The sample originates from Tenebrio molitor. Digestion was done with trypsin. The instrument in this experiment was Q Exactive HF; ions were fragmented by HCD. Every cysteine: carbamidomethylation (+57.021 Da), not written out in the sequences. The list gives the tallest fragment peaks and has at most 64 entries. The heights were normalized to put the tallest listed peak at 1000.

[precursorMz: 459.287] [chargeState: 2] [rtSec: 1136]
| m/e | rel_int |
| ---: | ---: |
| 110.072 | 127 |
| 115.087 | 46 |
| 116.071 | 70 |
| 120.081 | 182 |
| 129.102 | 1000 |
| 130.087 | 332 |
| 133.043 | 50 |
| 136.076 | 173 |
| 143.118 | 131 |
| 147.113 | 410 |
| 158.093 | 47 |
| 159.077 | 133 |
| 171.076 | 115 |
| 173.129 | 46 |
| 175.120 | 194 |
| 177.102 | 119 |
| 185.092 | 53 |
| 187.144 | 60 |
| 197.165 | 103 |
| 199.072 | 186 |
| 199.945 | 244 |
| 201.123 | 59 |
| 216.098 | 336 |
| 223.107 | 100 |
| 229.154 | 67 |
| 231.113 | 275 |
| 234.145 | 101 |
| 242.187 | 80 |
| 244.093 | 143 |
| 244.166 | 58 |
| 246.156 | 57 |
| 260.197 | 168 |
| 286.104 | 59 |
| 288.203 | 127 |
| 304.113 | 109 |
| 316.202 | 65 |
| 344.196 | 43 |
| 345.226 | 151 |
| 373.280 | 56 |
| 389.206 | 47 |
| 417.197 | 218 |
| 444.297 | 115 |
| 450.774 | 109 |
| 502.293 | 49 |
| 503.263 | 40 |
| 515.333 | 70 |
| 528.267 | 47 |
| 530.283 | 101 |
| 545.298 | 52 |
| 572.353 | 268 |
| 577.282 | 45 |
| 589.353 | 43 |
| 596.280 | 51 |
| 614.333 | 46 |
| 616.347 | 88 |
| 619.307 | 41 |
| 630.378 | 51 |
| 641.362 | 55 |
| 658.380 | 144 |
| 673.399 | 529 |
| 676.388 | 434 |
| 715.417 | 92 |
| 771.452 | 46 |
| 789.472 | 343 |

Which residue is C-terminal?
K, that is, lysine.

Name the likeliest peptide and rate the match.
KLSSEIIK
ID confidence: confident

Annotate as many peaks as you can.
y1-18	129.102
y1-17	130.087
y1	147.113
b2	242.187
y2	260.197
internal SSE-18	286.104
internal SSE	304.113
y3	373.280
internal LSSE	417.197
parent-17(2+)	450.774
b5-17	528.267
b5	545.298
y5	589.353
a6	630.378
b6	658.380
y6	676.388
y7	789.472

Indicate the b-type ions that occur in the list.
b2, b5 and b6.

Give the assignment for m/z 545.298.
Assignment for m/z 545.298: b5, i.e. the first 5 residues (KLSSE), charge 1+.

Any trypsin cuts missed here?
1 in total, after K1.

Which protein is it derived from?
Calcyclin-binding protein (GEV33_012169, A0A8J6H9K0), residues 434 to 441.